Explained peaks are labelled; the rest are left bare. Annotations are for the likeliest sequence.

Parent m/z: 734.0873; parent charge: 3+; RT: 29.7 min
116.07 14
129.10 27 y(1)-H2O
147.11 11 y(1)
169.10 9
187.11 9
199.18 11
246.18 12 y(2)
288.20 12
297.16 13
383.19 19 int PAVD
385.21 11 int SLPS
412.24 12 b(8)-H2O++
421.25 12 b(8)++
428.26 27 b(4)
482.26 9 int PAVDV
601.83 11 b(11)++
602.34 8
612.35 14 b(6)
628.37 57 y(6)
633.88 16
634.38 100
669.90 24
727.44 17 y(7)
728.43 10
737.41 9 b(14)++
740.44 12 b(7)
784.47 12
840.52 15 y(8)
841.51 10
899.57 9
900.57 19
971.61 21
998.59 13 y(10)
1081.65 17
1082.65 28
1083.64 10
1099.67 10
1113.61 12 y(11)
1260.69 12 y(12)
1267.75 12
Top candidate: RASLPSKTVFDSALVPAVDVK
Certainty: confident
Mods: none
Chemical formula: C99H166N26O30
Precursor error: +6.2 ppm
Explained intensity: 46%
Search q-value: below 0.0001
From protein: Sulfatase (Amuc_0451, B2UNH7)
Protein positions: 539-559
Taxon: Akkermansia muciniphila
Measured neutral mass: 2199.240 Da

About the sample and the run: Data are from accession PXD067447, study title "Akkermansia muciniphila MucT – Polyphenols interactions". Organism(s): Akkermansia muciniphila ATCC BAA-835. The proteins had been digested by trypsin. These are HCD spectra acquired on Orbitrap Exploris 480.